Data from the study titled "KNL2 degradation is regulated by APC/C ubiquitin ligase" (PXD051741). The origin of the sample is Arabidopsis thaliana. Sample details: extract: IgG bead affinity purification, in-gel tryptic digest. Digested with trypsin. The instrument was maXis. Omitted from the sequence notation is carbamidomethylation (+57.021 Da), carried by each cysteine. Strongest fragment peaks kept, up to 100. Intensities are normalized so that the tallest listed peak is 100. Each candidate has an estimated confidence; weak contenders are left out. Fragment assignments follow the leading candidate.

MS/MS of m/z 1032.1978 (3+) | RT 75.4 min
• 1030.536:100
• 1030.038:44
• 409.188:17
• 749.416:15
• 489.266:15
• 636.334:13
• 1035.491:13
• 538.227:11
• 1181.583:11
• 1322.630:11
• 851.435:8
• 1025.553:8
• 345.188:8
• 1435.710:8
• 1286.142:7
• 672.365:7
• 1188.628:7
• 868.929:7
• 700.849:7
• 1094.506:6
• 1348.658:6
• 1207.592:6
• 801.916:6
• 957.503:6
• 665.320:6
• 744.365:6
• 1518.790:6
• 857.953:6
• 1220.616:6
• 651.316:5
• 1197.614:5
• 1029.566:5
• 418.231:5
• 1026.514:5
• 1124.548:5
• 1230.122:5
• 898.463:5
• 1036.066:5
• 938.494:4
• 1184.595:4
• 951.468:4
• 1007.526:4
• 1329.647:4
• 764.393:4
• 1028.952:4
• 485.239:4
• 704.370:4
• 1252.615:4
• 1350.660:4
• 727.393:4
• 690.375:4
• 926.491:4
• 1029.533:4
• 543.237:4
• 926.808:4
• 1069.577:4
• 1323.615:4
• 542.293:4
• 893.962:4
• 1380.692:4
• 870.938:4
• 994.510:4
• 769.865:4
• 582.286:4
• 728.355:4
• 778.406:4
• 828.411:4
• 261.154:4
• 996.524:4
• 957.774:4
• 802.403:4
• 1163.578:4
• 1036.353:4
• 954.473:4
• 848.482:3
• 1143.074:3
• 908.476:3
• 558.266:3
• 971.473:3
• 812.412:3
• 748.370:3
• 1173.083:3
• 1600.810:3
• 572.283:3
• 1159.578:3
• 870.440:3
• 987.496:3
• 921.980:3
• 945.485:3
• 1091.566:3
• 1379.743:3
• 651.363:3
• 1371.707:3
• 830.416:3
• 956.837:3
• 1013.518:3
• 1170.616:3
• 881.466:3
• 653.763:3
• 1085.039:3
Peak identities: 418.231 -> y(4), 489.266 -> y(5) +A, 636.334 -> y(6) +F, 749.416 -> y(7) +L, 848.482 -> y(8) +V, 1124.548 -> y(10) +EM[Oxidation], 1181.583 -> y(11) +G, 1252.615 -> y(12) +A, 1380.692 -> y(13) +Q, 868.929 -> y(16)^2 +NEI, 1085.039 -> y(20)^2, 1184.595 -> y(22)^2 +AQ, 727.393 -> b(8), 926.491 -> b(10) +AQ, 1025.553 -> b(11) +V, 1188.628 -> b(12) +Y, 1163.578 -> y(11)-H2O, 582.286 -> y(11)-H2O^2, 945.485 -> y(18)-NH3^2, 908.476 -> b(10)-H2O, 1170.616 -> b(12)-H2O, 1026.514 -> parent-NH3^3
Possible identities:
1) VVSVGDGIAQVYGLNEIQAGEM[Oxidation]VLFAN[Deamidated]GVK [moderate]
Measured neutral mass: 3093.572 Da